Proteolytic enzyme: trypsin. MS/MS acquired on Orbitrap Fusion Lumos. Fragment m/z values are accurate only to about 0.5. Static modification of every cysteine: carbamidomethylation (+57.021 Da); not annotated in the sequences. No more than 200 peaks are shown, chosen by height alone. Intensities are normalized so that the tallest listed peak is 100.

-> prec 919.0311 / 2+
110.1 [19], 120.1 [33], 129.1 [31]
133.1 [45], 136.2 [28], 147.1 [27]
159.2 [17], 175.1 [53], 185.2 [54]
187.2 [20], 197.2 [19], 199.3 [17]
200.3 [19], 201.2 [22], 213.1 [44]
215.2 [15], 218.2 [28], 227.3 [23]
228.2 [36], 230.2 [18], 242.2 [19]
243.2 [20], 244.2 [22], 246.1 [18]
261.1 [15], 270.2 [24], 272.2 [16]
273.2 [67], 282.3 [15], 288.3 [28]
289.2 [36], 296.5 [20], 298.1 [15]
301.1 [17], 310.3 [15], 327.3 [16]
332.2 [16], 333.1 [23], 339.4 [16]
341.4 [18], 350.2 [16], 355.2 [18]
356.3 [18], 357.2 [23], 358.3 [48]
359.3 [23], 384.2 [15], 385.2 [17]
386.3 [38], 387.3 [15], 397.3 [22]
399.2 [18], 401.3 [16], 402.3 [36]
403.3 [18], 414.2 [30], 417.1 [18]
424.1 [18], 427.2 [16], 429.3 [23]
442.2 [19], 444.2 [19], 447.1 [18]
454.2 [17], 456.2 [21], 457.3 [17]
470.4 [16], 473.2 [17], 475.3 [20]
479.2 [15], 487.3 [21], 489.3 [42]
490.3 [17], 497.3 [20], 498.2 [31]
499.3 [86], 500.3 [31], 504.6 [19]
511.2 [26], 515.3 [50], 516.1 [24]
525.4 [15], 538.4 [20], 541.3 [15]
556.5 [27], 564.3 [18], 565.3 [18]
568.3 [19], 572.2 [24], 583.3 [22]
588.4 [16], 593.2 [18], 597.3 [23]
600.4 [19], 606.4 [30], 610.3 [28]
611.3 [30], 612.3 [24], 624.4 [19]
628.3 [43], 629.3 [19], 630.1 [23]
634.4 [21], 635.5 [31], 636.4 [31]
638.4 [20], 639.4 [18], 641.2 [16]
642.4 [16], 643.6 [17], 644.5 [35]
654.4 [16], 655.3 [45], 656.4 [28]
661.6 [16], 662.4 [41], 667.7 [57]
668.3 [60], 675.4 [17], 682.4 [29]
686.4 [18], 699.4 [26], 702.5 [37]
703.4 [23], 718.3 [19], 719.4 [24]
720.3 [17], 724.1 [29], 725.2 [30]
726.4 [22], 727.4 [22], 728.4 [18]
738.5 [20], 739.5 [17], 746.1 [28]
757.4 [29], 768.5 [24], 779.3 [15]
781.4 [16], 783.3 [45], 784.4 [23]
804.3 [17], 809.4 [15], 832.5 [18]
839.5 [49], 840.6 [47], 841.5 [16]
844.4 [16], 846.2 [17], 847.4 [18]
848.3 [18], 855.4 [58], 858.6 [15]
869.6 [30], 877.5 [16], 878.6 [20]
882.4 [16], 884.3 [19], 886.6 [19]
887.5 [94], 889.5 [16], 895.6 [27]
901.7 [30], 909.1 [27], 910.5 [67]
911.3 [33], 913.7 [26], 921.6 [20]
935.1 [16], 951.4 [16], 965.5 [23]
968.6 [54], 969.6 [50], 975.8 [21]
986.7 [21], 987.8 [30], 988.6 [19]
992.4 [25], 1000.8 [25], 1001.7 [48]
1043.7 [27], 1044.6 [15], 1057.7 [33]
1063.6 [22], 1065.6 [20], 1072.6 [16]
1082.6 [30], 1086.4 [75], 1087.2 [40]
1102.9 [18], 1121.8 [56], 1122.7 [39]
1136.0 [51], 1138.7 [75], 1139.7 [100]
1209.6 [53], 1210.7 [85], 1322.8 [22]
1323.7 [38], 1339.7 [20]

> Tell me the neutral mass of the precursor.
The calculation (m/z − 1.00728) × 2 returns 1836.048 Da.

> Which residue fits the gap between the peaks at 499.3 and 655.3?
The spacing of 156.0 matches arginine (R), whose residue mass is 156.1.

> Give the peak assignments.
y1 = 147.1, y2 = 218.2, y3 = 289.2, y4 = 402.3, y5 = 499.3, y6 = 655.3, y7 = 768.5, y8 = 839.5, y9 = 968.6, y11 = 1138.7, y12 = 1209.6, y13 = 1322.8, b2 = 159.2, b3 = 273.2, b4 = 386.3, b5 = 515.3, b6 = 628.3, b7 = 699.4, b9 = 869.6, y1-H2O = 129.1, y3-NH3 = 272.2, y4-NH3 = 385.2, y6-NH3 = 638.4, b5-H2O = 497.3, b5-NH3 = 498.2, b6-H2O = 610.3, b6-NH3 = 611.3, b7-NH3 = 682.4, a4 = 358.3, a5 = 487.3, y5 iso1 = 500.3, b6 iso1 = 629.3

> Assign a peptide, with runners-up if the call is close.
- ASNLELAGLEALRPLAAK | 99%

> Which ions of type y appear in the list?
y1, y2, y3, y4, y5, y6, y7, y8, y9, y11, y12 and y13.

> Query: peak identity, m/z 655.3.
m/z 655.3 is due to y6, that is, the last 6 residues (RPLAAK), charge 1+.